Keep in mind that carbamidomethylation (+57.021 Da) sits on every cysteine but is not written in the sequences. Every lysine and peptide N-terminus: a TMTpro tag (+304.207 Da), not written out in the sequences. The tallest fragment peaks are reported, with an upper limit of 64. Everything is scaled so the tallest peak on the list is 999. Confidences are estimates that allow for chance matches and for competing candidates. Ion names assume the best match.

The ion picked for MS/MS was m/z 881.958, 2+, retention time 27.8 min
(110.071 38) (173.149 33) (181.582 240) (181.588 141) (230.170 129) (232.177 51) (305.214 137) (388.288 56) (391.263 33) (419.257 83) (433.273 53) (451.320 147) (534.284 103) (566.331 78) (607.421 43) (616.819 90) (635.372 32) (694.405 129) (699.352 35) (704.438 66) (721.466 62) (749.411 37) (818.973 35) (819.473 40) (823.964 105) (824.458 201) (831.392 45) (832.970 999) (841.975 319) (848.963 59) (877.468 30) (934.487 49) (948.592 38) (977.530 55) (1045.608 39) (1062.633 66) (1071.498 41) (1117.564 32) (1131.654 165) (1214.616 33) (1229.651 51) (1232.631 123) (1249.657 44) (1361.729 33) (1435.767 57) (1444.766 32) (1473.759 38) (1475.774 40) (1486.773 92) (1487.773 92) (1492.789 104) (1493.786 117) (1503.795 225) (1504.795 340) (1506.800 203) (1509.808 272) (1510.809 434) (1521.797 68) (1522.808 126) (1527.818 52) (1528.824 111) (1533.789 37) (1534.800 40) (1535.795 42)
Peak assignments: 305.214 [intact tag]; 391.263 [a1]; 419.257 [b1]; 451.320 [y1]; 534.284 [b2]; 566.331 [y7-H3PO4^2]; 607.421 [y2]; 704.438 [y3-NH3]; 721.466 [y3]; 831.392 [b5-H3PO4]; 832.970 [parent-H3PO4^2]; 948.592 [y5]; 1045.608 [y6-NH3]; 1062.633 [y6]; 1131.654 [y7-H3PO4]; 1214.616 [b8-H3PO4]
Best candidate: NDS[Phospho]NNINRK [0.99]
Modifications: phosphorylation on S3
Share of listed intensity explained: 31%
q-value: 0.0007
Organism: Plasmodium falciparum
Neutral mass: 1761.901 Da
Residues the ladder does not order: N5-I6

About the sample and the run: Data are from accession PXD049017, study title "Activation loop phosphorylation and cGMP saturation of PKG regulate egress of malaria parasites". organism=Plasmodium falciparum 3D7. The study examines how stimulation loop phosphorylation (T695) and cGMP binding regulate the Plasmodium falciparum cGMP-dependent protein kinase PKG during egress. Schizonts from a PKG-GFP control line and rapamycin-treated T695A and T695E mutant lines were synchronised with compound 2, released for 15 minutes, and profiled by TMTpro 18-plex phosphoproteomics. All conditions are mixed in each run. The proteins were cleaved with trypsin. MS instrument: Orbitrap Eclipse | fragmentation: HCD.